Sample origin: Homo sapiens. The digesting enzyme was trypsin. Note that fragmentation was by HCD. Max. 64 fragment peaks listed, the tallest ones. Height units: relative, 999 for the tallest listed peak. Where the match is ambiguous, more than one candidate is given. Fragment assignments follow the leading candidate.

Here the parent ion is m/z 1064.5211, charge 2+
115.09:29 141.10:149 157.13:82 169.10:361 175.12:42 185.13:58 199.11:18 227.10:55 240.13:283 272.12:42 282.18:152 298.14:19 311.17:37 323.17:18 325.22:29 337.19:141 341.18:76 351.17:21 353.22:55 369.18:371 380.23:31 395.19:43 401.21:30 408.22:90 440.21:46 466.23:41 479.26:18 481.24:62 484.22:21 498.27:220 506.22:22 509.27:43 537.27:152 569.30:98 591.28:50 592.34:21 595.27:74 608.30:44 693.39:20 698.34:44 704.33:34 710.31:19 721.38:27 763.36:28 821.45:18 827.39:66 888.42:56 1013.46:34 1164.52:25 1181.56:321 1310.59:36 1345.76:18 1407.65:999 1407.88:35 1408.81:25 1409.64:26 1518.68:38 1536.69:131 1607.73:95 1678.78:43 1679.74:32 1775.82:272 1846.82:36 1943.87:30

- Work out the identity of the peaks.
  1407.65 (y12); 369.18 (int(PAAE)); 169.10 (int(PA)); 1181.56 (y10); 240.13 (int(APA)); 1775.82 (y16); 498.27 (y4); 282.18 (b3); 537.27 (int(PAPAAE)); 141.10 (int(PA-CO)); 337.19 (int(PAPA)); 1536.69 (y13); 569.30 (y5); 1607.73 (y14); 408.22 (int(PAPAA)); 157.13 (a2); 595.27 (int(PAAEPE)); 827.39 (y7); 481.24 (y4-NH3); 185.13 (b2); 888.42 (y16++); 227.10 (int(EP)); 353.22 (b4); 591.28 (y10++); 698.34 (y6); 1678.78 (y15); 395.19 (int(PEPA)); 272.12 (int(AAE)); 175.12 (y1); 466.23 (int(PAAEP)); 1518.68 (y13-H2O); 311.17 (int(APAA)); 1013.46 (y8); 704.33 (y12++); 401.21 (y3); 325.22 (a4); 721.38 (b8); 592.34 (b7); 484.22 (int(EPAW)); 693.39 (a8); 710.31 (int(PEPAWE)); 298.14 (int(AEP)); 199.11 (int(EP-CO))

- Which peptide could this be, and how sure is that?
  ALPAPAAEPEPAWEEAPPER
How sure: confident

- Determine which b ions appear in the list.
  b2, b3, b4, b7 and b8.

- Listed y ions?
  y1, y3, y4, y5, y6, y7, y8, y10, y12, y13, y14, y15 and y16.

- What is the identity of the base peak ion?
  The peak at m/z 1407.65 is assigned to y12, which represents the last 12 residues (PEPAWEEAPPER), charge 1+.